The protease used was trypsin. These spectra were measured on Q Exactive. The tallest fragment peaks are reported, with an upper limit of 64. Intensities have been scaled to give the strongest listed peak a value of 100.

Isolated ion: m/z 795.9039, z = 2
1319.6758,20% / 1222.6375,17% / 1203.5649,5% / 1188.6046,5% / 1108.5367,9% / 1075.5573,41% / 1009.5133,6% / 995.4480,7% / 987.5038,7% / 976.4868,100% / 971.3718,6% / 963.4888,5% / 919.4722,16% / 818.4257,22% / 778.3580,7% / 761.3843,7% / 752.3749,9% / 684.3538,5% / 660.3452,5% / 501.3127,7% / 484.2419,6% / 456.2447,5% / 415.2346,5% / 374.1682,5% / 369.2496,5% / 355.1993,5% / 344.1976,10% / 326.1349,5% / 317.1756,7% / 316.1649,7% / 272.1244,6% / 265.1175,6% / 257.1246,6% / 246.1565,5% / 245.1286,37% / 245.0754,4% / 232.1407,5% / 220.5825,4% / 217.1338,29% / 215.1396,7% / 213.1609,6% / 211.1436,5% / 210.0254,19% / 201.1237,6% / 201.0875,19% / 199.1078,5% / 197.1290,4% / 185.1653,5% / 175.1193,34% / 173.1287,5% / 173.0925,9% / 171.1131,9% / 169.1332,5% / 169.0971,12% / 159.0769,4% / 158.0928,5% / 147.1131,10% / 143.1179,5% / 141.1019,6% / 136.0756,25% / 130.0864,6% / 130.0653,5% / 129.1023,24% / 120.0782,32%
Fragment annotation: 175.1193 is y1, 246.1565 is y2, 501.3127 is y5, 761.3843 is y7, 818.4257 is y8, 919.4722 is y9, 976.4868 is y10, 1075.5573 is y11, 1222.6375 is y12, 1319.6758 is y13, 660.3452 is y13(2+), 201.0875 is b2, 272.1244 is b3, 158.0928 is y1-NH3, 173.0925 is a2, 141.1019 is AP-CO internal, 143.1179 is VA-CO internal, 159.0769 is GT internal, 169.0971 is AP internal, 171.1131 is VA internal, 217.1338 is PF-CO internal, 245.1286 is PF internal, 316.1649 is APF internal, 344.1976 is PFV internal, 415.2346 is APFV internal, 120.0782 is immonium F
Interpretation: AEAPFVGTGMEGVVAR, 0.99
Mods: none
Molecular formula: C69H111N19O22S
Calculated monoisotopic mass: 1589.7872 Da
Error: +3.8 ppm